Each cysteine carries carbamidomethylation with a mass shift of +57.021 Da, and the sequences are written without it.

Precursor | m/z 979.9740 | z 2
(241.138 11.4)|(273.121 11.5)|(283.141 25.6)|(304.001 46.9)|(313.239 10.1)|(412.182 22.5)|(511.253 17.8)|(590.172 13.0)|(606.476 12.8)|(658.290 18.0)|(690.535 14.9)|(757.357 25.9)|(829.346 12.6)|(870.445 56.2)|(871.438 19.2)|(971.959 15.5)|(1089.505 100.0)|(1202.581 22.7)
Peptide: PGQEVM[+15.9949]VIPSLSDEEANK
Reliability: fairly high, 90%
Mods: oxidation on M6; Formula: C82H135N21O32S; Intensity explained: 63%; Cleavages seen: 6 of 17; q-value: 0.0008; Organism: Danio rerio
Peak labels:
  283.141 b3
  412.182 b4
  511.253 b5
  658.290 b6
  757.357 b7
  870.445 b8
  1089.505 y10
  1202.581 y11

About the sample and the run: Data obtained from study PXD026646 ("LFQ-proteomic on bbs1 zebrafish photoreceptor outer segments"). The sample under study is from Danio rerio. Proteolytic enzyme: trypsin. How were the spectra acquired? On Q Exactive HF, using HCD.